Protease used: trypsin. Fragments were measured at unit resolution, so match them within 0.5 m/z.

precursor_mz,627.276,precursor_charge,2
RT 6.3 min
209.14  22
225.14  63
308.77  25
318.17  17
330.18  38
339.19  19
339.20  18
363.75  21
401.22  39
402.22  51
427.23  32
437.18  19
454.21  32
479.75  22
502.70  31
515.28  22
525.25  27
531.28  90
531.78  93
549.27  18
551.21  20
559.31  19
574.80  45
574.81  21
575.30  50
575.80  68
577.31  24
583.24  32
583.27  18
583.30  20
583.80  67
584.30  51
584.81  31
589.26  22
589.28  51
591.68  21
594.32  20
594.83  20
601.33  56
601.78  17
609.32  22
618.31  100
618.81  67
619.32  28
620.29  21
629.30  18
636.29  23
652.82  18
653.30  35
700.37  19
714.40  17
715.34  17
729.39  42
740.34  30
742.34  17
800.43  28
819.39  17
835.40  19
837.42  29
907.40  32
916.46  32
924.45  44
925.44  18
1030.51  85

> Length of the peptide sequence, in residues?
Length: 12 residues.

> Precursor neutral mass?
It comes to 1252.537 Da, via (m/z − 1.00728) × 2.

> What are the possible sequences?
{"SHNDAQSIAHSS": "very strong, 99%"}

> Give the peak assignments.
618.31 (precursor-H2O^2); 531.28 (b10^2); 583.80 (y11^2); 225.14 (b2); 601.33 (y6); 574.80 (b11^2 or y11-H2O^2); 924.45 (b9); 729.39 (y7); 401.22 (y4); 330.18 (y3); 653.30 (b6); 427.23 (b8^2); 454.21 (b4); 740.34 (b7); 800.43 (y8); 525.25 (b5); 636.29 (b6-NH3); 515.28 (y10^2); 583.30 (y6-H2O); 437.18 (b4-NH3); 835.40 (b8-H2O); 339.19 (b3); 925.44 (b9 13C)

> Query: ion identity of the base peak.
The identity of the m/z 618.31 peak is precursor-H2O^2: the whole peptide after loss of water.

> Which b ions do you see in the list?
b2, b3, b4, b5, b6, b7, b8, b9 and b10.

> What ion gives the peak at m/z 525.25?
The m/z 525.25 peak is b5, meaning the first 5 residues (SHNDA), charge 1+.

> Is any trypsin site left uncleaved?
No missed cleavages.